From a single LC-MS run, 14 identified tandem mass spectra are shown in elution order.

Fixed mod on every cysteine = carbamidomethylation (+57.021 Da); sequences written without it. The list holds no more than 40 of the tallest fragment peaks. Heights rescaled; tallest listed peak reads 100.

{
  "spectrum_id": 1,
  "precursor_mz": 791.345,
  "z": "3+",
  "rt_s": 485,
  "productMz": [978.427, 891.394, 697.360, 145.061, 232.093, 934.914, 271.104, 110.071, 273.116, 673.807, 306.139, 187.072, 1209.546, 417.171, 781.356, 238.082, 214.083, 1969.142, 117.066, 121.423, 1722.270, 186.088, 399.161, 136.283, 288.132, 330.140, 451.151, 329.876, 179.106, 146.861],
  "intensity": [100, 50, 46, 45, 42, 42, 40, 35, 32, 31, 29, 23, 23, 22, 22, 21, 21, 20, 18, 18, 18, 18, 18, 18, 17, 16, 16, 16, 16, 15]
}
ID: SGSGQSSGYSQHGSGSSHSSGYRK
Chance of being right: 0.90
Also possible: none close
Modifications: none; From protein: Hornerin (HRNR, Q86YZ3); Position in protein: 705-728
Ions assigned:
697.360: y6
1209.546: y12
673.807: y13++
781.356: y15++
891.394: y17++
934.914: y18++
978.427: y19++
145.061: b2
232.093: b3
417.171: b5
214.083: b3-H2O
271.104: b4-H2O
399.161: b5-H2O
117.066: a2
186.088: internal GQ
273.116: internal SGQ
330.140: internal GSGQ
110.071: imm. H

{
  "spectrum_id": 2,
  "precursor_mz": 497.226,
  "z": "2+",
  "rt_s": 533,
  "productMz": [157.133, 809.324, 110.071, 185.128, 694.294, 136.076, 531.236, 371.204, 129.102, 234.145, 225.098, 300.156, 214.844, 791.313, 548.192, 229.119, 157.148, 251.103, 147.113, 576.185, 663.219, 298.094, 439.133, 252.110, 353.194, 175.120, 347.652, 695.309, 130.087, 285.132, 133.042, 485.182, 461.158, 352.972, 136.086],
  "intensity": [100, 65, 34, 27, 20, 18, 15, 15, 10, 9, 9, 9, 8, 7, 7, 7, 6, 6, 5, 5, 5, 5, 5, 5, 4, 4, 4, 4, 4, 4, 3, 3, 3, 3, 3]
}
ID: ALDYCHSK
Chance of being right: 0.99
Also possible: none close
Modifications: only the fixed ones; From protein: Casein kinase II subunit alpha' (CSNK2A2, P19784); Position in protein: 144-151
Ions assigned:
147.113: y1
234.145: y2
371.204: y3
531.236: y4
694.294: y5
347.652: y5++
809.324: y6
185.128: b2
300.156: b3
129.102: y1-H2O
130.087: y1-NH3
353.194: y3-H2O
791.313: y6-H2O
157.133: a2
225.098: internal HS
229.119: internal LD
298.094: internal CH
461.158: internal YCH
548.192: internal YCHS
576.185: internal DYCH
110.071: imm. H
133.042: imm. C(cam)
136.076: imm. Y

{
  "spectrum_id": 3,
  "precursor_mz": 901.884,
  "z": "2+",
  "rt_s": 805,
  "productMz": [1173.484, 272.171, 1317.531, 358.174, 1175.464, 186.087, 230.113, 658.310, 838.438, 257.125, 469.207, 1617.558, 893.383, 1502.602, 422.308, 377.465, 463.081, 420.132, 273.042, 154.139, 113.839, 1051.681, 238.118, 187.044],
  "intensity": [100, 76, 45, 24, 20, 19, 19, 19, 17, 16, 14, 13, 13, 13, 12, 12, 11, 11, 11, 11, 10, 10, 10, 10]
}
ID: QTAGQGSPCEEQEEPR
Chance of being right: 0.90
Also possible: none close
Modifications: only the fixed ones; From protein: Histone-lysine N-methyltransferase 2D (KMT2D, O14686); Position in protein: 1174-1189
Ions assigned:
272.171: y2
658.310: y5
1173.484: y9
1317.531: y11
1502.602: y13
230.113: b2
358.174: b4
469.207: b5-NH3
893.383: p-NH3++
186.087: internal GQ
257.125: internal AGQ

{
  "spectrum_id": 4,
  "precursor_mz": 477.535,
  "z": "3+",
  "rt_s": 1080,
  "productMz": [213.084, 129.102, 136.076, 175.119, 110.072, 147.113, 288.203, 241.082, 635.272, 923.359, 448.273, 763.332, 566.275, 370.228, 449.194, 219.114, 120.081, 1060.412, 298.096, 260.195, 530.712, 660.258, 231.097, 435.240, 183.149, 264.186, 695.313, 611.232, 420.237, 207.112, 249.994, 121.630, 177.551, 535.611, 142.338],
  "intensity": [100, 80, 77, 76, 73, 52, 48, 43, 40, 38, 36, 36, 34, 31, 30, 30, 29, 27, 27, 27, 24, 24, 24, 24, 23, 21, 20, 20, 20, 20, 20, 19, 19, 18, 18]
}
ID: IPCHCGAWNCR
Chance of being right: 0.99
Also possible: none close
Modifications: only the fixed ones; From protein: Histone-lysine N-methyltransferase 2D (KMT2D, O14686); Position in protein: 5523-5533
Ions assigned:
175.119: y1
449.194: y3
635.272: y4
763.332: y6
923.359: y7
1060.412: y8
530.712: y8++
183.149: a2
110.072: imm. H

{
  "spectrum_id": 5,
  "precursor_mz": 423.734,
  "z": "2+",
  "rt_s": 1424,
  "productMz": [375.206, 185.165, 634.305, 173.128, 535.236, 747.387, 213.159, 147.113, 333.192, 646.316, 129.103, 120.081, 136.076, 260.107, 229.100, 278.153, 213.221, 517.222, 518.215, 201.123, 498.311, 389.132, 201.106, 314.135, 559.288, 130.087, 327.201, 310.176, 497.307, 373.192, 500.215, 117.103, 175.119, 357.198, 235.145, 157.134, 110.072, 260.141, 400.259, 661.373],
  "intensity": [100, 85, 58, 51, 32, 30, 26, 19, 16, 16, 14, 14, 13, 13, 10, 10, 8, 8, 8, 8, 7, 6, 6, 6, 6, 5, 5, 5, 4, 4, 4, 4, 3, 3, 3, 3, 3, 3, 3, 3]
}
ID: VLVCPMK
Chance of being right: 0.99
Also possible: none close
Modifications: only the fixed ones; From protein: Retinoblastoma-binding protein 5 (RBBP5, Q15291); Position in protein: 123-129
Ions assigned:
147.113: y1
278.153: y2
375.206: y3
535.236: y4
634.305: y5
747.387: y6
213.159: b2
129.103: y1-H2O
130.087: y1-NH3
260.141: y2-H2O
357.198: y3-H2O
517.222: y4-H2O
518.215: y4-NH3
185.165: a2
201.106: internal PM-CO
229.100: internal PM
260.107: internal VC
373.192: internal LVC
389.132: internal CPM

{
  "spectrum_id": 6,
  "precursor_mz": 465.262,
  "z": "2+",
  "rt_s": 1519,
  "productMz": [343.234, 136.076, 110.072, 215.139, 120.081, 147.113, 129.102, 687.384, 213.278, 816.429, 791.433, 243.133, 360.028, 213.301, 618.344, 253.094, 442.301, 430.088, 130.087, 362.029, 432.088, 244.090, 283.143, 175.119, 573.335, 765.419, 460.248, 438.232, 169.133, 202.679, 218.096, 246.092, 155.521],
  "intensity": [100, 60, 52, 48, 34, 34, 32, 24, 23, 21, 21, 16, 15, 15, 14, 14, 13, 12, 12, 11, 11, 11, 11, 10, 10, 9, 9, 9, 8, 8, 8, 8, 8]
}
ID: IENMVPVK
Chance of being right: 0.99
Also possible: none close
Modifications: none; From protein: Cytochrome c oxidase assembly protein COX11, mitochondrial (COX11, Q9Y6N1); Position in protein: 139-146
Ions assigned:
147.113: y1
343.234: y3
442.301: y4
573.335: y5
687.384: y6
816.429: y7
243.133: b2
129.102: y1-H2O
130.087: y1-NH3
215.139: a2
218.096: internal NM-CO
244.090: internal EN
246.092: internal NM

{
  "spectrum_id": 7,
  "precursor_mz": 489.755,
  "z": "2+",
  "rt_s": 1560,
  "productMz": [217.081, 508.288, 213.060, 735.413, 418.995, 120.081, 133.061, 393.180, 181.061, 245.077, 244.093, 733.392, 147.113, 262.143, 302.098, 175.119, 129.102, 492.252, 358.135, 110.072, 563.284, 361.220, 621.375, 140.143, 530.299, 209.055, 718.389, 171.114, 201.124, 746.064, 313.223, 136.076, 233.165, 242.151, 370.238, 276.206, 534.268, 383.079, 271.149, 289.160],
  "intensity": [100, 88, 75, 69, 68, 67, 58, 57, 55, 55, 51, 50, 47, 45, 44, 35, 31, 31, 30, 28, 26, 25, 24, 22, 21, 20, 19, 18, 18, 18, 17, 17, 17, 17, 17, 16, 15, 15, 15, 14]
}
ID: DQNIFVSR
Chance of being right: 0.99
Also possible: none close
Modifications: none; From protein: RNA-binding protein 28 (RBM28, Q9NW13); Position in protein: 479-486
Ions assigned:
175.119: y1
361.220: y3
508.288: y4
621.375: y5
735.413: y6
244.093: b2
358.135: b3
718.389: y6-NH3
120.081: imm. F
Another precursor seems to contribute: DEGLAVMDK [z=2] - y1 147.113, b2 245.077, b3 302.098, y3 393.180, y4 492.252, y5 563.284, y7 733.392

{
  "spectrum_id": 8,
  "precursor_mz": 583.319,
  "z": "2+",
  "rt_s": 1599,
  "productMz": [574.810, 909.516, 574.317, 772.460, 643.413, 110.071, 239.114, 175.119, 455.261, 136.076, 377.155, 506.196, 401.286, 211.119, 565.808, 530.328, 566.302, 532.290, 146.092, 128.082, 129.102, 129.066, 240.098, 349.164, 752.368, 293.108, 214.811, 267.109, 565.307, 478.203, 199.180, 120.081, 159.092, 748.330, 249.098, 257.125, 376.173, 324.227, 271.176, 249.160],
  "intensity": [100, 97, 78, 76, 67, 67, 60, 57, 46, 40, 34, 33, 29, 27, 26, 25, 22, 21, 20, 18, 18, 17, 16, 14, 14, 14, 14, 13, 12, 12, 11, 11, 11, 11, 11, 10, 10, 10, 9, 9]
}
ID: QQHELELLR
Chance of being right: 0.99
Also possible: none close
Modifications: none; From protein: Pericentrin (PCNT, O95613); Position in protein: 299-307
Ions assigned:
175.119: y1
401.286: y3
530.328: y4
643.413: y5
772.460: y6
909.516: y7
455.261: y7++
257.125: b2
271.176: y2-NH3
239.114: b2-H2O
240.098: b2-NH3
376.173: b3-H2O
377.155: b3-NH3
506.196: b4-NH3
748.330: b6-NH3
574.317: p-H2O++
574.810: p-NH3++
249.098: internal HE-H2O
267.109: internal HE
110.071: imm. H

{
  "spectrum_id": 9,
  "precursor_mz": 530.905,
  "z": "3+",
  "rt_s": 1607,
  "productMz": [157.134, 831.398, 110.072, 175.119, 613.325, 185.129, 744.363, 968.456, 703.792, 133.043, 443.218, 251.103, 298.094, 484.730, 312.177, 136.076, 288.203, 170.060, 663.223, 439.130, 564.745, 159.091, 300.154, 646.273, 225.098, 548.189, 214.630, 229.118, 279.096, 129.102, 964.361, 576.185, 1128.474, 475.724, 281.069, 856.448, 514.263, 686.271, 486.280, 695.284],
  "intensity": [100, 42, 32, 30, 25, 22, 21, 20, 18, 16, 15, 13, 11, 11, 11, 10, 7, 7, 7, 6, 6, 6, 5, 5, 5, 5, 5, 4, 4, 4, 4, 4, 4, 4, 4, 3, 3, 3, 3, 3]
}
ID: ALDYCHSMGIMHR
Chance of being right: 0.99
Also possible: none close
Modifications: only the fixed ones
Ions assigned:
175.119: y1
312.177: y2
443.218: y3
613.325: y5
744.363: y6
831.398: y7
968.456: y8
484.730: y8++
1128.474: y9
564.745: y9++
646.273: y10++
703.792: y11++
185.129: b2
300.154: b3
475.724: y8-H2O++
695.284: y11-NH3++
157.134: a2
225.098: internal HS
229.118: internal LD
251.103: internal DY-CO
279.096: internal DY
298.094: internal CH
439.130: internal DYC
548.189: internal YCHS
576.185: internal DYCH
110.072: imm. H
133.043: imm. C(cam)
136.076: imm. Y

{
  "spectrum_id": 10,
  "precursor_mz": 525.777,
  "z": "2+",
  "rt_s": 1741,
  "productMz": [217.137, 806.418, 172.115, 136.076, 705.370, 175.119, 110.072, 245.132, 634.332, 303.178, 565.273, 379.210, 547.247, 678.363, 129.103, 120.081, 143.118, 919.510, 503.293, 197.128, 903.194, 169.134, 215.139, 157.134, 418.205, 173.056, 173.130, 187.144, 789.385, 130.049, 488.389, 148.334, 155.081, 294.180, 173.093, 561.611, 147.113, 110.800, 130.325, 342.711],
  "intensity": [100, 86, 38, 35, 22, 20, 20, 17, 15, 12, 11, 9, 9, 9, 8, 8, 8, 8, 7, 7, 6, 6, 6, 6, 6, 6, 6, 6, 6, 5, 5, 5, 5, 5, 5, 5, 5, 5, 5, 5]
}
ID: MITAMNTIR
Chance of being right: 0.99
Also possible: none close
Modifications: none; From protein: Kelch-like ECH-associated protein 1 (KEAP1, Q14145); Position in protein: 499-507
Ions assigned:
175.119: y1
503.293: y4
634.332: y5
705.370: y6
806.418: y7
245.132: b2
789.385: y7-NH3
217.137: a2
155.081: internal TA-H2O
173.093: internal TA
187.144: internal IT-CO
197.128: internal IT-H2O
215.139: internal IT

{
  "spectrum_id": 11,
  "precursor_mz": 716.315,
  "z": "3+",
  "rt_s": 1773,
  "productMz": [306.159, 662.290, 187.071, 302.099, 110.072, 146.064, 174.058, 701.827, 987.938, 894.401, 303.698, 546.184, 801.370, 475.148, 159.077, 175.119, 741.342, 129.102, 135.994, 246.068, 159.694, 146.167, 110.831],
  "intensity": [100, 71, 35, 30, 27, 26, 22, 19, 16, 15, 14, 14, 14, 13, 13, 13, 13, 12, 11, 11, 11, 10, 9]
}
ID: (ac)-MGEDAAQAEKFQHPGSDMR
Chance of being right: 0.90
Also possible: none close
Modifications: acetylation on the N-terminus; From protein: Caveolae-associated protein 2 (CAVIN2, O95810); Position in protein: 1-19
Ions assigned:
175.119: y1
306.159: y2
662.290: y6
701.827: y12++
801.370: y14++
894.401: y16++
174.058: b1
475.148: b4
546.184: b5
146.064: a1
159.077: internal GE-CO
187.071: internal GE
302.099: internal GED
110.072: imm. H

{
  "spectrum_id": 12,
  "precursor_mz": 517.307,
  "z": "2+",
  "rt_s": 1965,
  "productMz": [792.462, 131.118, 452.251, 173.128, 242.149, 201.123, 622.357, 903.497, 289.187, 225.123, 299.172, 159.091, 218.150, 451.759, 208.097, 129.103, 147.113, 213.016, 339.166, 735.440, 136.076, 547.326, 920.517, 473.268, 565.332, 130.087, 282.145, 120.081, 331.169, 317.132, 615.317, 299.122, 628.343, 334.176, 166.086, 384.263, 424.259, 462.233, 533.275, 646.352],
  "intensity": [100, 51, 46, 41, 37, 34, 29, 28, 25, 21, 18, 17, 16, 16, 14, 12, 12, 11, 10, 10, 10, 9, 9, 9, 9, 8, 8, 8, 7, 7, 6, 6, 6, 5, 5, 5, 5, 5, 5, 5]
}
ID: IQGLGLYAAK
Chance of being right: 0.99
Also possible: none close
Modifications: none; From protein: Histone-lysine N-methyltransferase 2D (KMT2D, O14686); Position in protein: 5406-5415
Ions assigned:
147.113: y1
218.150: y2
289.187: y3
452.251: y4
565.332: y5
622.357: y6
735.440: y7
792.462: y8
920.517: y9
242.149: b2
299.172: b3
129.103: y1-H2O
130.087: y1-NH3
201.123: y2-NH3
903.497: y9-NH3
225.123: b2-NH3
282.145: b3-NH3
334.176: internal GLY
136.076: imm. Y

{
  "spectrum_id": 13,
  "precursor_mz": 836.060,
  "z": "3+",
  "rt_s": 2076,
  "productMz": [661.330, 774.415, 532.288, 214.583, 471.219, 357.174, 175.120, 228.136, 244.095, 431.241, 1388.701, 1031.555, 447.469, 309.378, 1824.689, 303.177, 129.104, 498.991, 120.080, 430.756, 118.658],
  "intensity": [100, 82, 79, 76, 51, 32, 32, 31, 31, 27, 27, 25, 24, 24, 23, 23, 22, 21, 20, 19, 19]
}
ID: INNEIDQLM(ox)NQM(ox)QQIETQQR
Chance of being right: 0.90
Also possible: none close
Modifications: oxidation on M9 and oxidation on M12; From protein: Structural maintenance of chromosomes protein 3 (SMC3, Q9UQE7); Position in protein: 707-726
Ions assigned:
175.120: y1
303.177: y2
431.241: y3
532.288: y4
661.330: y5
774.415: y6
228.136: b2
471.219: b4
244.095: internal NE

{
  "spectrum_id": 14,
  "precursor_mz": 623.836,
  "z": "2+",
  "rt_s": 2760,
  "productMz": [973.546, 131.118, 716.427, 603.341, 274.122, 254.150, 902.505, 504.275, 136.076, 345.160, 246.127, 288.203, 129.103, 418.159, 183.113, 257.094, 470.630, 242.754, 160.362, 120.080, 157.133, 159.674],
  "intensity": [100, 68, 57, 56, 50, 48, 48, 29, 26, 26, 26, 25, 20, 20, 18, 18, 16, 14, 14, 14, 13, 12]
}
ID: LCAWLVSELR
Chance of being right: 0.99
Also possible: none close
Modifications: only the fixed ones; From protein: Protein FAM98A (FAM98A, Q8NCA5); Position in protein: 45-54
Ions assigned:
288.203: y2
504.275: y4
603.341: y5
716.427: y6
902.505: y7
973.546: y8
274.122: b2
345.160: b3
246.127: a2

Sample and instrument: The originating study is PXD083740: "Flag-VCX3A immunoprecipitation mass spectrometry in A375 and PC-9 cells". The origin of the sample is Homo sapiens. The study identifies proteins associated with VCX3A in the nuclei of A375 melanoma and PC-9 lung adenocarcinoma cells. Cells carrying a doxycycline-inducible 3xFlag-VCX3A construct were grown with or without doxycycline, and the uninduced samples served as matched anti-Flag immunoprecipitation controls. Sample details: material: nuclear extract; genotype: doxycycline-inducible 3xFlag-VCX3A; extract: anti-Flag immunoprecipitate. The digest was prepared with trypsin. Instrument: Q Exactive HF; fragmentation: HCD.